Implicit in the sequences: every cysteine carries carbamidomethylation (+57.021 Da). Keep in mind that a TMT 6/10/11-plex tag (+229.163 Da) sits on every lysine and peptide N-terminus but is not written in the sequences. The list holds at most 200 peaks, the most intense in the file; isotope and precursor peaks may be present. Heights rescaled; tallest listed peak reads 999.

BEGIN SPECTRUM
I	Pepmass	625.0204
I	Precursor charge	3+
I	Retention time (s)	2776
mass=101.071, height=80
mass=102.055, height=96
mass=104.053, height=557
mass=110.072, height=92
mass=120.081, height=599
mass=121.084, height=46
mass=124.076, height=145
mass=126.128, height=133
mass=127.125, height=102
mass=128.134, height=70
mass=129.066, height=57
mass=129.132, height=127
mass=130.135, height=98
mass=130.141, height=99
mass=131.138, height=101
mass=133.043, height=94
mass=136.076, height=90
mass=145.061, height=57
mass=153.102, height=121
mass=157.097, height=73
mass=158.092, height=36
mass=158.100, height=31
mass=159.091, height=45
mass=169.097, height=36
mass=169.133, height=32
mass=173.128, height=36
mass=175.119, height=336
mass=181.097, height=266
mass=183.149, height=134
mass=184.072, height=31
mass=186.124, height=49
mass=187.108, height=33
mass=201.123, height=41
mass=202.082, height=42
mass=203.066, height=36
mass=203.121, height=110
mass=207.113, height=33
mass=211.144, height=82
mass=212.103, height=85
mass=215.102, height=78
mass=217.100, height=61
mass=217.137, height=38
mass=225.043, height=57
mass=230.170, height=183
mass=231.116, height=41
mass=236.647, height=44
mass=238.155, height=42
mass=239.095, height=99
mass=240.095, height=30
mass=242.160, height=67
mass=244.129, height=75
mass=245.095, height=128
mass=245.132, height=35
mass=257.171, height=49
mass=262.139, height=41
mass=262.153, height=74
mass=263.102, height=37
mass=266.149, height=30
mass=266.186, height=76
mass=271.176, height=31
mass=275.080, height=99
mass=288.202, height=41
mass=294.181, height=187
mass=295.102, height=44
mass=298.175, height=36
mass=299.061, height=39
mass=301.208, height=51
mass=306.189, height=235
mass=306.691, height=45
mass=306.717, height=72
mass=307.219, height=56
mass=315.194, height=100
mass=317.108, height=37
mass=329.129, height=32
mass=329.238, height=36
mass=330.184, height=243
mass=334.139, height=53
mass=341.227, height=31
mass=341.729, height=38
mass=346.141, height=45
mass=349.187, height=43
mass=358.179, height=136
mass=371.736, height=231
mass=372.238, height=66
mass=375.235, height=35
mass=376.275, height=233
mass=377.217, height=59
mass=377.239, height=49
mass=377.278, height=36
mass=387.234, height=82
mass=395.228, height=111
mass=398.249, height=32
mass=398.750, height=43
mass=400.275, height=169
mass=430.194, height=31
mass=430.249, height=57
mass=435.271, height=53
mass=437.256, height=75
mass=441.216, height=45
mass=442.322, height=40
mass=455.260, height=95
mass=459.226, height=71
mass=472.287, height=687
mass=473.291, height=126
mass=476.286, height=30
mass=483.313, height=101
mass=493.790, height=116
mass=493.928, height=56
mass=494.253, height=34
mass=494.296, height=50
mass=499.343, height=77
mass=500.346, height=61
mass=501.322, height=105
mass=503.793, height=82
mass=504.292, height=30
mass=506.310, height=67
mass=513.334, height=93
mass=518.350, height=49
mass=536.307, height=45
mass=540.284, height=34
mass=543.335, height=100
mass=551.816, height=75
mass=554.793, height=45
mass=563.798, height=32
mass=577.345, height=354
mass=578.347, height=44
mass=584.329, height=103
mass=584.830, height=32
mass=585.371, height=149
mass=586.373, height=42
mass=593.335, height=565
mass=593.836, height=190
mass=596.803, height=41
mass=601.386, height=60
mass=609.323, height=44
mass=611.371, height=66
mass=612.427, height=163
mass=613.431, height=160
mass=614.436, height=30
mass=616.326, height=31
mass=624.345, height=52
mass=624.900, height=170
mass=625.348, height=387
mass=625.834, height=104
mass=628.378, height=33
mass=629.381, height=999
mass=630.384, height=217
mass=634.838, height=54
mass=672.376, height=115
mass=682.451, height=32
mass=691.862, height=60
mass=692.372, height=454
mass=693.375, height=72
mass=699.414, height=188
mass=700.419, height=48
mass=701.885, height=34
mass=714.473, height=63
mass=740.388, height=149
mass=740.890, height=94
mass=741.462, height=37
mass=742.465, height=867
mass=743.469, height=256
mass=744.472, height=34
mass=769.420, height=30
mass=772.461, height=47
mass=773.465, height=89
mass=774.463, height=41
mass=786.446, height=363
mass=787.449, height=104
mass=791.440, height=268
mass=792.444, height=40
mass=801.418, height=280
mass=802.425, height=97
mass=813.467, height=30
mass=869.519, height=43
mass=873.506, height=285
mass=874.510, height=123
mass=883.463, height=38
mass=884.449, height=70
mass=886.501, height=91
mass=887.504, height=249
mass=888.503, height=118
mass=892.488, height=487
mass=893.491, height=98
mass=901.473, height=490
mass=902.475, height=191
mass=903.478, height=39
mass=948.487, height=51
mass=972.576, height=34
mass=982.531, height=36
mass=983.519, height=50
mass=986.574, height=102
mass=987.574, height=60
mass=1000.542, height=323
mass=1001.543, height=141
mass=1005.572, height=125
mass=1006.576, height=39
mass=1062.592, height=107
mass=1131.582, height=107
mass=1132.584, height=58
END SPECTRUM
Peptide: AVTQLMVDSNLPISR (confident, 99%)
Mods: only the fixed ones; Elemental formula: C78[13C]4H142N21[15N]O25S; Mass error: +2.8 ppm; Intensity explained: 40%; Bonds covered: 14 of 14; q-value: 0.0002; Source protein: AraC family transcriptional regulator (DQK91_16460, A0A6P1ZET1); Species: Oceanidesulfovibrio marinus; Stretches of unproven order: none
Fragment matches: 101.071 is immonium Q, 104.053 is immonium M, 126.128 is reporter, 127.125 is reporter, 128.134 is reporter, 129.132 is reporter, 130.135 is reporter, 130.141 is reporter, 131.138 is reporter, 158.092 is y1-NH3, 175.119 is y1, 230.170 is cleaved tag, 236.647 is y4(2+), 262.153 is y2, 298.175 is int. PIS, 301.208 is b1, 317.108 is int. DSN, 346.141 is int. MVD, 375.235 is y3, 400.275 is b2, 430.194 is int. DSNL, 455.260 is y4-NH3, 459.226 is int. LMVD, 472.287 is y4, 473.291 is y4 M+1, 483.313 is b3-H2O, 501.322 is b3, 585.371 is y5, 586.373 is y5 M+1, 601.386 is a4, 611.371 is b4-H2O, 629.381 is b4, 630.384 is b4 M+1, 699.414 is y6, 700.419 is y6 M+1, 714.473 is a5, 742.465 is b5, 743.469 is b5 M+1, 744.472 is b5 M+2, 769.420 is y7-NH3, 786.446 is y7, 787.449 is y7 M+1, 873.506 is b6, 874.510 is b6 M+1, 883.463 is y8-H2O, 884.449 is y8-NH3, 901.473 is y8, 902.475 is y8 M+1, 903.478 is y8 M+2, 972.576 is b7, 982.531 is y9-H2O, 983.519 is y9-NH3, 1000.542 is y9, 1001.543 is y9 M+1, 1131.582 is y10, 1132.584 is y10 M+1
Probable second peptide in the scan: EALEEFAPNFDHGLWHK, 4+, precursor 625.33. Ions: 376.275 is y1, 430.249 is b2, 513.334 is y2, 543.335 is b3, 672.376 is b4, 801.418 is b5, 869.519 is y5, 948.487 is b6, 1006.576 is y6

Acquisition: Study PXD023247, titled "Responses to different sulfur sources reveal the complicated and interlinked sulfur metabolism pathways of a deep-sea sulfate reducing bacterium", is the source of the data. Material from Oceanidesulfovibrio marinus was analysed. Experimental condition: run type: fraction series; strain: CS1; material: cells. Protein digestion was performed with trypsin. Instrument used: Q Exactive Plus. Fragmentation used: HCD.